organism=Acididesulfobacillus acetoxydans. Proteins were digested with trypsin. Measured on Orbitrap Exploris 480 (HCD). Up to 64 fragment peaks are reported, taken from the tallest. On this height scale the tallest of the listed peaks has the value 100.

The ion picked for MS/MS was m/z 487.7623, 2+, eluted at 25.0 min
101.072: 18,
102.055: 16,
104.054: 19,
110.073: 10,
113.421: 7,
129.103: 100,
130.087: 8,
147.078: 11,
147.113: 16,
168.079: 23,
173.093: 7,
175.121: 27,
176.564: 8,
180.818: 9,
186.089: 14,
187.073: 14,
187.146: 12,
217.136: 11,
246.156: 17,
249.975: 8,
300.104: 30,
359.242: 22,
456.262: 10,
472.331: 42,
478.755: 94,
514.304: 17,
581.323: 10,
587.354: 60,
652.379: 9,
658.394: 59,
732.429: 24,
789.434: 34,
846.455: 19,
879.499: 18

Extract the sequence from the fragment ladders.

Precursor m/z = 487.7623, charge = 2+, neutral mass = 973.510 Da.

y series read C-terminus first; origin at water plus a proton (19.018):
y1 175.121: +156.103 = R
y2 246.156: +71.035 = A
y3 359.242: +113.086 = L/I
y4 472.331: +113.089 = L/I
y5 587.354: +115.023 = D
y6 658.394: +71.040 = A
y7 789.434: +131.040 = M
y8 846.455: +57.021 = G
Gap from the last y ion to MH+: 128.06 = Q

QGMADLLAR is the matched peptide, and its calculated mass is 973.502 Da. These steps cannot tell L from I.

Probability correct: 99%
Fragment ions: a(1) at 101.072; Imm-M at 104.054; b(2)-H2O at 168.079; y(1) at 175.121; b(2) at 186.089; int AD at 187.073; y(2) at 246.156; b(3)-NH3 at 300.104; y(3) at 359.242; y(4) at 472.331; parent-H2O++ at 478.755; y(5) at 587.354; y(6) at 658.394; y(7) at 789.434; y(8) at 846.455